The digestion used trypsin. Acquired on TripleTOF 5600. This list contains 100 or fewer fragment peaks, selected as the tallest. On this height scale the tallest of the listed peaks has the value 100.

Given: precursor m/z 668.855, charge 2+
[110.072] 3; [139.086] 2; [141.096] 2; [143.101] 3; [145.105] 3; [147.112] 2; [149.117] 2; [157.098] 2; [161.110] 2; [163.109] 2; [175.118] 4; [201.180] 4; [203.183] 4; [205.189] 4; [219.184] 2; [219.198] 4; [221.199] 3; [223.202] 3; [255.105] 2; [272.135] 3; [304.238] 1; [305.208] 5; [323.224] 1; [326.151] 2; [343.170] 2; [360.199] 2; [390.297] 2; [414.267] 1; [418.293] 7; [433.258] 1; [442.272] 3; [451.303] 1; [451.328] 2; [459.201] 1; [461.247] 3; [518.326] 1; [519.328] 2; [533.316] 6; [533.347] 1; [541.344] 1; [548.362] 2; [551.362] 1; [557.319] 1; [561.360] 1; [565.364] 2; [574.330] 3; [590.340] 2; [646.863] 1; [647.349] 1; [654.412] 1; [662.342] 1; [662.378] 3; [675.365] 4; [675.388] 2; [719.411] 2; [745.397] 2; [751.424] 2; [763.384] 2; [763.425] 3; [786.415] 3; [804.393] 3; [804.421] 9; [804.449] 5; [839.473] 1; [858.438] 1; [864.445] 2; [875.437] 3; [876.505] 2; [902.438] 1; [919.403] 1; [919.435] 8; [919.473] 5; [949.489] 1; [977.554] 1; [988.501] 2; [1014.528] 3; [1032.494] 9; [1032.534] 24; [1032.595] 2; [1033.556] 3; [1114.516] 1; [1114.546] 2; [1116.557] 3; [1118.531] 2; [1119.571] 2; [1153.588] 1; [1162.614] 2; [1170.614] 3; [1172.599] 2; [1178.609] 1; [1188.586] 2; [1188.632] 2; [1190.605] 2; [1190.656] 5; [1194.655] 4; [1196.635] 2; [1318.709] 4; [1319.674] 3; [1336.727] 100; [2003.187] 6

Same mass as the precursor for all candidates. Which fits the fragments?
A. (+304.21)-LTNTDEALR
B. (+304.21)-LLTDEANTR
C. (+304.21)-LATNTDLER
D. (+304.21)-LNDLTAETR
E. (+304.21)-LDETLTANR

E fits best. The counts of b and y ions that match are 4 for A, 6 for B, 4 for C, 4 for D and 14 for E.

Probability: 99%
Assigned peaks: 175.118 = y1 | 272.135 = y2-NH3 | 343.170 = y3-NH3 | 360.199 = y3 | 390.297 = a1 | 418.293 = b1 | 461.247 = y4 | 533.316 = b2 | 574.330 = y5 | 662.378 = b3 | 675.388 = y6 | 745.397 = b4-H2O | 763.425 = b4 | 786.415 = y7-H2O | 804.421 = y7 | 876.505 = b5 | 902.438 = y8-NH3 | 919.435 = y8 | 977.554 = b6 | 1162.614 = b8